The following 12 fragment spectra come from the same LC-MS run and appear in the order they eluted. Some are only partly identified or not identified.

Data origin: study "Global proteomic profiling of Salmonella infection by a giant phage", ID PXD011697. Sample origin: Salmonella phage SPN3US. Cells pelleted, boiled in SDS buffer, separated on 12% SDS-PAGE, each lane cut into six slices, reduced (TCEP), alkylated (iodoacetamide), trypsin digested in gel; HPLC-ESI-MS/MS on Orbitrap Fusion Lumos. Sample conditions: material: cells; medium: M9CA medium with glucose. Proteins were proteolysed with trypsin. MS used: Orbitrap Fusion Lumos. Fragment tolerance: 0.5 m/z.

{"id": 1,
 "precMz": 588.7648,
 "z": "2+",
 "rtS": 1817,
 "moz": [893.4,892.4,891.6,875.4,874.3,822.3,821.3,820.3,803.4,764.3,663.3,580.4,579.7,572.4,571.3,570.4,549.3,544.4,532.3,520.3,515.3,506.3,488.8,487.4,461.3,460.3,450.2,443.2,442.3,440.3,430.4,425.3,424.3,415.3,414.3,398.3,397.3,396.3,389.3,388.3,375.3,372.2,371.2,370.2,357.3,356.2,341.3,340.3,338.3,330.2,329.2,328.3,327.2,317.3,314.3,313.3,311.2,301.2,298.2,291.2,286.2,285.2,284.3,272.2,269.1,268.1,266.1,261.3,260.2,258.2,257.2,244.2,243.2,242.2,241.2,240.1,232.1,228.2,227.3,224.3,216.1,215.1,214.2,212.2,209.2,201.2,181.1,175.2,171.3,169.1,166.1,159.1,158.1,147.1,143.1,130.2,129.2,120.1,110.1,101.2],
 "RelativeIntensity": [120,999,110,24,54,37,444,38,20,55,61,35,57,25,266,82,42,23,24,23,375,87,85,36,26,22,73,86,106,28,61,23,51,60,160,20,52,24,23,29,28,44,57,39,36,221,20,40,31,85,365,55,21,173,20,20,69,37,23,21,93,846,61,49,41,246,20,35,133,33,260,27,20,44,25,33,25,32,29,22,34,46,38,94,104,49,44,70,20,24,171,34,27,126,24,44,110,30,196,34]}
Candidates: {"FHAGTN[Deamidated]VGC[Carbamidomethyl]GR": 0.40}
Ions assigned:
110.1	imm H
158.1	y1-NH3
175.2	y1
215.1	y2-NH3
232.1	y2
257.2	a2
285.2	b2
356.2	b3
357.3	b3 13C
506.3	y10-H2O++
515.3	y10++
663.3	y6
764.3	y7
803.4	y8-H2O
821.3	y8
822.3	y8 13C
874.3	y9-H2O
892.4	y9
893.4	y9 13C

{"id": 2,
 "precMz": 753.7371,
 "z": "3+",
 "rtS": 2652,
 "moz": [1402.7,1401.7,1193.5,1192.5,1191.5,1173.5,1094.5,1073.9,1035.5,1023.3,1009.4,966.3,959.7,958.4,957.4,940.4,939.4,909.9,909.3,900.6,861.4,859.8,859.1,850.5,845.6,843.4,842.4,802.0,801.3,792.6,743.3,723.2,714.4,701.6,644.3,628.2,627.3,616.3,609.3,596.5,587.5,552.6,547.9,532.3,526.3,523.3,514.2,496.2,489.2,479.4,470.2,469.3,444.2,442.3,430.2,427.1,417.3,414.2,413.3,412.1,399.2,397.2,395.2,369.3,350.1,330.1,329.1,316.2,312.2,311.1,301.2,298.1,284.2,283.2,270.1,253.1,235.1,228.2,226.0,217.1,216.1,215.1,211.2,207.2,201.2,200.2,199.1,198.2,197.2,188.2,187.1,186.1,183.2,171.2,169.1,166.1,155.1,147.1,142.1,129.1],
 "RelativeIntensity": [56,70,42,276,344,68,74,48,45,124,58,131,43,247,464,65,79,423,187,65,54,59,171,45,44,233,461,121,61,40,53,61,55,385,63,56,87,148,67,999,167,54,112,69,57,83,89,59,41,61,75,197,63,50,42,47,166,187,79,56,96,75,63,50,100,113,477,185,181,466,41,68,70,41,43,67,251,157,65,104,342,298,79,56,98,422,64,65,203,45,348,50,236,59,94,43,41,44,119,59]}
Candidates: {"ITNITDVTPIPHN[Deamidated]GC[Carbamidomethyl]RPPKK": 0.80, "ITNITDVTPIPHNGC[Carbamidomethyl]R[Deamidated]PPKK": 0.10}
The doubt is over which residue is modified.
Ions assigned (first sequence):
147.1	y1
187.1	a2
215.1	b2
235.1	y4++
301.2	a3
311.1	b3-H2O
329.1	b3
414.2	a4
442.3	b4
469.3	y4
470.2	y4 13C
547.9	y9++
596.5	y10++
701.6	y12++
801.3	y14++
842.4	y7
843.4	y7 13C
859.1	y15++
909.9	y16++
957.4	y8
958.4	y8 13C
966.3	y17++
1023.3	y18++
1094.5	y9
1191.5	y10
1192.5	y10 13C
1401.7	y12
1402.7	y12 13C

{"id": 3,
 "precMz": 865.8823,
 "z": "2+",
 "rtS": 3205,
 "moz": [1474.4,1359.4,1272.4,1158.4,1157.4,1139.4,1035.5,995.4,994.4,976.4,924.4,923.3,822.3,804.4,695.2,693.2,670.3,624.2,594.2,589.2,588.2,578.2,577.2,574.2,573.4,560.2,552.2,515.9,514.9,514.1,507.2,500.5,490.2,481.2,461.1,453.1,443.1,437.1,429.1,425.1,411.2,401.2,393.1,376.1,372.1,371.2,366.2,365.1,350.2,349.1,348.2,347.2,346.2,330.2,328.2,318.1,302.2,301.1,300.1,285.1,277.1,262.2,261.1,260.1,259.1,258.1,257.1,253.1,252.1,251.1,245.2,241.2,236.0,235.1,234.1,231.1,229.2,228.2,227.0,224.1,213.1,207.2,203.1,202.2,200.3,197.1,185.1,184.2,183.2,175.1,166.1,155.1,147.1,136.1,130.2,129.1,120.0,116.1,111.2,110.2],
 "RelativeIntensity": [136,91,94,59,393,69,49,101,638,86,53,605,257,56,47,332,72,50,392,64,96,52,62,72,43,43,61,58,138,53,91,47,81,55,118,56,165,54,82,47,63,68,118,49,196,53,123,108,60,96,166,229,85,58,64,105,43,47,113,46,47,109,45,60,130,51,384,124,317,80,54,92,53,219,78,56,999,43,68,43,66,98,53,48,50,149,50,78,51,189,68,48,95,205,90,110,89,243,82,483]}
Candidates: {"IE[Methyl]DSDYATEVSNMSR": 0.85}
Chemical formula: C70H111N19O30S
Precursor error: +2.1 ppm
Ions assigned:
136.1	imm Y
175.1	y1
229.2	a2
257.1	b2
262.2	y2
372.1	b3
376.1	y3-NH3
393.1	y3
490.2	y4-NH3
507.2	y4
574.2	b5
577.2	y5-NH3
594.2	y5
693.2	y6
804.4	y7-H2O
822.3	y7
923.3	y8
924.4	y8 13C
976.4	y9-H2O
994.4	y9
995.4	y9 13C
1139.4	y10-H2O
1157.4	y10
1158.4	y10 13C
1272.4	y11
1359.4	y12
1474.4	y13

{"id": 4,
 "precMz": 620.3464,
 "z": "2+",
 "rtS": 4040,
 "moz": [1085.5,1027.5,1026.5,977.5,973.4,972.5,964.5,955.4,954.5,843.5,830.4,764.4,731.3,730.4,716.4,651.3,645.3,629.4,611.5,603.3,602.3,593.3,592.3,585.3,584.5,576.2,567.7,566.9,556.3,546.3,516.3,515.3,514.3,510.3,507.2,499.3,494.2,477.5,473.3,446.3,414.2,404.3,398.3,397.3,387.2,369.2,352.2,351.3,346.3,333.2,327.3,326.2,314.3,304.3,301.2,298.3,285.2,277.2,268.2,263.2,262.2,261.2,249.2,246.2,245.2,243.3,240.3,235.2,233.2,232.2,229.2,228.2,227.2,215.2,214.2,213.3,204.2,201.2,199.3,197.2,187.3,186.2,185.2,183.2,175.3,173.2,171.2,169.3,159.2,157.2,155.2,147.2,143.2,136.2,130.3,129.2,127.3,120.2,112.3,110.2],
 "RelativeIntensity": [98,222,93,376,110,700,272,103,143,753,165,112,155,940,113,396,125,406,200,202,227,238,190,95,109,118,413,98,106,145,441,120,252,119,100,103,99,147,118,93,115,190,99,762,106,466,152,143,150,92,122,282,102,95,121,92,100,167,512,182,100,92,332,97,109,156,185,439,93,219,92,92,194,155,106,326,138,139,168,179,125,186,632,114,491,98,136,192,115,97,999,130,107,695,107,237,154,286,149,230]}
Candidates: {"[Delta:H(2)C(2)]-AGIELTLFHGR": 0.85}
Precursor error: +0.9 ppm
Ions assigned:
110.2	imm H
120.2	imm F
155.2	b2
157.2	y1-H2O
175.3	y1
232.2	y2
240.3	a3
268.2	b3
351.3	y3-H2O
352.2	y3-NH3
369.2	y3
397.3	b4
398.3	b4 13C
499.3	y4-NH3
510.3	b5
516.3	y4
593.3	b6-H2O
629.4	y5
730.4	y6
731.3	y6 13C
843.5	y7
972.5	y8
973.4	y8 13C

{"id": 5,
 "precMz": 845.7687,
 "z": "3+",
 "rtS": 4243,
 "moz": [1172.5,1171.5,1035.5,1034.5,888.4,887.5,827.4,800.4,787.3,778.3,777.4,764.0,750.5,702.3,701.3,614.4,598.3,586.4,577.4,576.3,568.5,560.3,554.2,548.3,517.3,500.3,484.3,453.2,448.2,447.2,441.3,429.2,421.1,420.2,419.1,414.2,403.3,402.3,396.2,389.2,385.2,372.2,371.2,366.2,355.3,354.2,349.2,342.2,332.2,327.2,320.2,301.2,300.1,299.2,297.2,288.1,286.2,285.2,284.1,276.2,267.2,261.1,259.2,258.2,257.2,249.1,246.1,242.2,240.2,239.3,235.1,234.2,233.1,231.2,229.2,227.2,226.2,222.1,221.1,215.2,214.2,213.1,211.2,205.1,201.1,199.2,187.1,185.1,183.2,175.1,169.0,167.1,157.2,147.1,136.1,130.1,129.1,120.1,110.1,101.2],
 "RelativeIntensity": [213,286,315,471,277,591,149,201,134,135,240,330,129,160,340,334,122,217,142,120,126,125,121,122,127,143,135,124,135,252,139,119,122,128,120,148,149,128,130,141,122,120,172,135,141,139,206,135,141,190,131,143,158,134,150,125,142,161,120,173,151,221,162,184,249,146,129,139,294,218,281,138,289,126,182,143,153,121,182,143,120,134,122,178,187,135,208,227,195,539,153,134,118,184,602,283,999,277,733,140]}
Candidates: {"KQGYVSTEELVEHFSVSPQTIR with an M+1 precursor": 0.99}
Chemical formula: C112H176N30O37
Ions assigned:
110.1	imm H
120.1	imm F
129.1	b2++
136.1	imm Y
175.1	y1
229.2	a2
257.2	b2
288.1	y2
332.2	b6++
371.2	y3-H2O
389.2	y3
447.2	b8++
500.3	y4-NH3
517.3	y4
548.3	a5 or y14+++
568.5	b10++
576.3	b5
614.4	y5
701.3	y6
702.3	y6 13C
800.4	y7
887.5	y8
888.4	y8 13C
1034.5	y9
1035.5	y9 13C
1171.5	y10
1172.5	y10 13C

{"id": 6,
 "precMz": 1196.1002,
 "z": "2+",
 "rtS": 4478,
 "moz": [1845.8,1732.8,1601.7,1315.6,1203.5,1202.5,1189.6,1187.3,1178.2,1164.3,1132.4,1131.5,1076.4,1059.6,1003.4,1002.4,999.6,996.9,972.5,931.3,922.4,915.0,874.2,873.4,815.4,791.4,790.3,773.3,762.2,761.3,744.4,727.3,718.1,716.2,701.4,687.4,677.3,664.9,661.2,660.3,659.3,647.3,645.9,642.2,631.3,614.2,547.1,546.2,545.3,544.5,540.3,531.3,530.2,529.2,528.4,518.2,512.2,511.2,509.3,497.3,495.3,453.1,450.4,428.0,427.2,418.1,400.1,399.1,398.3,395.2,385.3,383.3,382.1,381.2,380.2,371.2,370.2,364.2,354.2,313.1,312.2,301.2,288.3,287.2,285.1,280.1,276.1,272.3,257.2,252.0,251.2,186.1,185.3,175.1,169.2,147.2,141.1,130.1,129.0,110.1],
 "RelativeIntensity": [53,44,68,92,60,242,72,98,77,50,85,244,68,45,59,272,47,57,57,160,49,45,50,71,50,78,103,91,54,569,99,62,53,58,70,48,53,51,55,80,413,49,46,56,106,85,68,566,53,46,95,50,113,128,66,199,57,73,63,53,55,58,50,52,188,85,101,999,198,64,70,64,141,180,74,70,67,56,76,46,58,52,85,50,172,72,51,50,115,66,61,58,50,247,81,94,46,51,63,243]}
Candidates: {"FNHFIMTK[Carbamidomethyl]LAEAGIPTQMER": 0.75}
Ions assigned:
110.1	imm H
175.1	y1
371.2	a3
381.2	b3-H2O
399.1	b3
400.1	b3 13C
418.1	y3-NH3
518.2	a4
529.2	b4-NH3
546.2	b4
547.1	b4 13C
631.3	a5
642.2	b5-NH3
659.3	b5
660.3	b5 13C
761.3	y6
762.2	y6 13C
773.3	b6-NH3
790.3	b6
873.4	b7-H2O
931.3	y8
996.9	y17++
1002.4	y9
1003.4	y9 13C
1059.6	b8-NH3
1076.4	b8
1131.5	y10
1132.4	y10 13C
1187.3	p-H2O++
1189.6	b9
1202.5	y11
1203.5	y11 13C
1315.6	y12
1601.7	y14
1732.8	y15
1845.8	y16

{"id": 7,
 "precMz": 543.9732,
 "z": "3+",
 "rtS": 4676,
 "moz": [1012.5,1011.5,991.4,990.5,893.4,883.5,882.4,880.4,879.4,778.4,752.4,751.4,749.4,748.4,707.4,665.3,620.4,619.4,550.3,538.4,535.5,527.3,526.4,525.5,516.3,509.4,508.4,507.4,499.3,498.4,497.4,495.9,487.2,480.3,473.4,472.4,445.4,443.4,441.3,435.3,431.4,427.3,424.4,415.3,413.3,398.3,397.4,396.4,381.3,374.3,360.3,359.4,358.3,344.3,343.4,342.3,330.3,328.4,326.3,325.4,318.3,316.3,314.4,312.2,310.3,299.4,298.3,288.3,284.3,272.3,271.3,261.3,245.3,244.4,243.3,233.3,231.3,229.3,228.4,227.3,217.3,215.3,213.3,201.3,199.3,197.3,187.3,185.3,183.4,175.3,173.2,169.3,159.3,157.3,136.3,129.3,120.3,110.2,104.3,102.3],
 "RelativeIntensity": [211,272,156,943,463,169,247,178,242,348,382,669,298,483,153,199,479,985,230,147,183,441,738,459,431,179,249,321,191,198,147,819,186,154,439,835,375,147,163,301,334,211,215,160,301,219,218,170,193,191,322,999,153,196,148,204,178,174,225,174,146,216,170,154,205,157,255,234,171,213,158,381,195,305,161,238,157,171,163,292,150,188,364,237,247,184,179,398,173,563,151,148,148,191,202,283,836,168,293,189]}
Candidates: not identified

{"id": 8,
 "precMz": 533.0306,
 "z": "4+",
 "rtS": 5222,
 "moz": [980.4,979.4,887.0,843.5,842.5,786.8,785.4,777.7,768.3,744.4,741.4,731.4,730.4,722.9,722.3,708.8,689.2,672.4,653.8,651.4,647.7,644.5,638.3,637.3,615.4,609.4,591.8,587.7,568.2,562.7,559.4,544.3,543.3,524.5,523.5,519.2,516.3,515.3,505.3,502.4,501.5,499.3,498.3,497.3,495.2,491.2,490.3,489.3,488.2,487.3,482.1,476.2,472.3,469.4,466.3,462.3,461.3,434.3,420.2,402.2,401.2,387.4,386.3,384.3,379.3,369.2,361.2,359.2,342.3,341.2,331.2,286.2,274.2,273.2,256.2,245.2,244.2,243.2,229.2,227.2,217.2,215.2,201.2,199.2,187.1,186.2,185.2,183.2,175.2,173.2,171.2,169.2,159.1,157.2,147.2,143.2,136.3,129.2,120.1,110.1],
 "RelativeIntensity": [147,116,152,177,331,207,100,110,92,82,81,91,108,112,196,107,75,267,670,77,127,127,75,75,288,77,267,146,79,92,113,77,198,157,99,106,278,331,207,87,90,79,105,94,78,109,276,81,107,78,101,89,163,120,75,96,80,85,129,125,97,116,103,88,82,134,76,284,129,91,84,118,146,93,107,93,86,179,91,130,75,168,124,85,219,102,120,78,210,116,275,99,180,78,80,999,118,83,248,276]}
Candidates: {"GLDASIEHDIVHGLQ[Deamidated]ALPSR": 0.98}
Chemical formula: C92H149N27O31
Precursor error: +0.9 ppm
Ions assigned:
110.1	imm H
143.2	a2
157.2	y1-H2O
171.2	b2
175.2	y1
245.2	y2-NH3
286.2	b3
341.2	y3-H2O
359.2	y3
472.3	y4
543.3	y5
544.3	y5 13C
644.5	b12++
653.8	y12++ or y18+++
672.4	y6
722.3	y13++
786.8	y14++
842.5	y8
887.0	y16++

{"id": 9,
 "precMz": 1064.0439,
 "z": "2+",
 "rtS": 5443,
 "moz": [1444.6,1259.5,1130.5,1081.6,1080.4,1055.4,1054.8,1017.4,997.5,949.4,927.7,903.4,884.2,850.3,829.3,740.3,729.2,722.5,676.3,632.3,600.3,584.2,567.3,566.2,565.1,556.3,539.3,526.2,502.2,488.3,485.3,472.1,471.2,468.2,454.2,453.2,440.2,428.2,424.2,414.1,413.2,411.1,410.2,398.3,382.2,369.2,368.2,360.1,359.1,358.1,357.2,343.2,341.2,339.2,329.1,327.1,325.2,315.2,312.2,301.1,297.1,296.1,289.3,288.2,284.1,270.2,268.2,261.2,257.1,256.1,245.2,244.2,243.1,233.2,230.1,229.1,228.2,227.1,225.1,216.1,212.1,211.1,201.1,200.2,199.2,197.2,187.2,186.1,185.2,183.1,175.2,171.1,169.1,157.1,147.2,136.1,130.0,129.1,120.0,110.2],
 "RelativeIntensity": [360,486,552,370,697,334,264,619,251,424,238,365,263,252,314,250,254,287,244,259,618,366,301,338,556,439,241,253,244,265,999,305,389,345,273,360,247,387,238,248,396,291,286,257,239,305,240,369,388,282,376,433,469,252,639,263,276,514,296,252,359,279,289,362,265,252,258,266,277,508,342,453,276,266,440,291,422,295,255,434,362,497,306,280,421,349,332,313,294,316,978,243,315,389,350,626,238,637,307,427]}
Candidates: {"GVVSQLVK[Carbamidomethyl]EINSTDDFYR": 0.75}
Ions assigned:
120.0	imm F
129.1	a2
136.1	imm Y
157.1	b2
175.2	y1
228.2	a3
256.1	b3
325.2	b4-H2O
343.2	b4
453.2	b5-H2O
471.2	b5
485.3	y3
584.2	b6
600.3	y4
903.4	y7
997.5	b9
1017.4	y8
1130.5	y9
1259.5	y10
1444.6	y11

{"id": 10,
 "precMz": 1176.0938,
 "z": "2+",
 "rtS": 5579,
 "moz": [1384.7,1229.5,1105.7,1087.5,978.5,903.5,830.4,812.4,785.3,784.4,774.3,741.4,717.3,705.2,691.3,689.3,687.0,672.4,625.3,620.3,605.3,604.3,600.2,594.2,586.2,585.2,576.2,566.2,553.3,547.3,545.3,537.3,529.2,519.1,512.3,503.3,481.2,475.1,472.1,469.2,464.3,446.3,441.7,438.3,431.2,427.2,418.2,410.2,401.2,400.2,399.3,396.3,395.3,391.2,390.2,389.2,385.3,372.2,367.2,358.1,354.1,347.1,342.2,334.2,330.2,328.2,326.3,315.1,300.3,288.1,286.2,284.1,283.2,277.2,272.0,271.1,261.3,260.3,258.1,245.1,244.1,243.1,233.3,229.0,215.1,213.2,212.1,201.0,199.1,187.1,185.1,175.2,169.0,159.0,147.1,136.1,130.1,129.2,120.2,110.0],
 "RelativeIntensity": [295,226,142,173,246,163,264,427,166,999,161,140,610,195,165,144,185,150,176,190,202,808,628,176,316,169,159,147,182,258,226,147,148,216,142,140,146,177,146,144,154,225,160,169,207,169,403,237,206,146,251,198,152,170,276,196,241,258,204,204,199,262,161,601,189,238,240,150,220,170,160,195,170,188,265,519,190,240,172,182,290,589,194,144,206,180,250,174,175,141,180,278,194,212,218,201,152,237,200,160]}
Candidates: {"[Acetyl]-DLFEGLLISDVEGHPSPGVAEK": 0.90}
Chemical formula: C105H163N25O36
Precursor error: +1.6 ppm
Ions assigned:
110.0	imm H
120.2	imm F
147.1	y1
243.1	a2
258.1	y2-H2O
271.1	b2
347.1	y3
390.2	a3
418.2	b3
446.3	y4
503.3	y5
529.2	b4-H2O
547.3	b4
576.2	a5
586.2	b5-H2O
600.2	y6
604.3	b5
605.3	b5 13C
689.3	a6
717.3	b6
784.4	y8
785.3	y8 13C
812.4	b7-H2O
830.4	b7
978.5	y10

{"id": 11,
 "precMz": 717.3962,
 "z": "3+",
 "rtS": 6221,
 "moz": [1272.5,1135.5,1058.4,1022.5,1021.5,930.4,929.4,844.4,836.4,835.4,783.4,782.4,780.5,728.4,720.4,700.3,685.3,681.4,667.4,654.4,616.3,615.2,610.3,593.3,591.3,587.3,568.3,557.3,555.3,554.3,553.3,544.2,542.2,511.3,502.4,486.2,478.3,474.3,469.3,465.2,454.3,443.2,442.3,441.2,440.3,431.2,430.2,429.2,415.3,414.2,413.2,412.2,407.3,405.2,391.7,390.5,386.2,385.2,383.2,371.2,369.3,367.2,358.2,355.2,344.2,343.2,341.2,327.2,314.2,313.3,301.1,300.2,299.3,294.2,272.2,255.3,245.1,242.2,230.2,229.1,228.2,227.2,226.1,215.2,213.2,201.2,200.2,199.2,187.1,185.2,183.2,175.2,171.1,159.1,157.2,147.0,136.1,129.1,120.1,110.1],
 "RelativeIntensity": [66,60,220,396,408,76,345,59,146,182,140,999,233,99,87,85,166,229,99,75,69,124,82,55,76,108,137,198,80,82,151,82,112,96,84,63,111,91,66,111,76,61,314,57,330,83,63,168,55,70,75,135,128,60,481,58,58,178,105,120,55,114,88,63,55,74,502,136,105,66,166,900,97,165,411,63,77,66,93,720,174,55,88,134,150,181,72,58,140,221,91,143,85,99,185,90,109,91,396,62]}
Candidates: {"SQIEVPQATHETLQQLAKK with an M+1 precursor": 0.95}
Chemical formula: C93H157N27O31
Ions assigned:
110.1	imm H
147.0	y1
199.2	b2-NH3
294.2	y5++
358.2	y6++
391.7	b7++
440.3	b4-H2O
441.2	b4-H2O 13C
442.3	y4-NH3
443.2	y4-NH3 13C
465.2	y8++
557.3	b5
587.3	y5
654.4	b6
782.4	b7
783.4	b7 13C
835.4	b8-H2O
929.4	y8
930.4	y8 13C
1058.4	y9

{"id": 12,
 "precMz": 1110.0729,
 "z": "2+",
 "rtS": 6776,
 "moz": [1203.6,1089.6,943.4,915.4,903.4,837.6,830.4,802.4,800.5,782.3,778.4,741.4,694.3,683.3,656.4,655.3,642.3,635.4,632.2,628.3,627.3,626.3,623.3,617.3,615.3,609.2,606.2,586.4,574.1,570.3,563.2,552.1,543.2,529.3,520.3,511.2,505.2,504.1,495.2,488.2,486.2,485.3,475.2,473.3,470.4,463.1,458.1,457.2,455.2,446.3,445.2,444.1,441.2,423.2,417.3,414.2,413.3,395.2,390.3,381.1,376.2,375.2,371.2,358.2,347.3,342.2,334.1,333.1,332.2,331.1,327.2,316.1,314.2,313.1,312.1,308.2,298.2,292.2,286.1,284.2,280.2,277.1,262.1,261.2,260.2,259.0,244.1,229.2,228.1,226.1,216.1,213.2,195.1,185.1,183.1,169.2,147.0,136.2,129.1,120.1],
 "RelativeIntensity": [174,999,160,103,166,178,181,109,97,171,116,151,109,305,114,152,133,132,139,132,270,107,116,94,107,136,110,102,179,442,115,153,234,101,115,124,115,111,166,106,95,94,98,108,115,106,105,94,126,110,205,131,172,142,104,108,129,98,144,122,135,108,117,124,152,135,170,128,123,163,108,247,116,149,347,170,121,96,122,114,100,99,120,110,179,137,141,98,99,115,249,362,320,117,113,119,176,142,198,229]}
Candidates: {"[Acetyl]-LGVEEGM[Oxidation]ELNPPIFDLFLK": 0.90}
Chemical formula: C103H159N21O31S
Precursor error: +3.6 ppm
Ions assigned:
120.1	imm F
147.0	y1
185.1	a2
195.1	b2-H2O
213.2	b2
260.2	y2
284.2	a3
312.1	b3
423.2	b4-H2O
441.2	b4
520.3	y4
552.1	b5-H2O
570.3	b5
609.2	b6-H2O
617.3	y5-H2O
627.3	b6
628.3	b6 13C
635.4	y5
782.3	y6
903.4	b8
1089.6	y9
1203.6	y10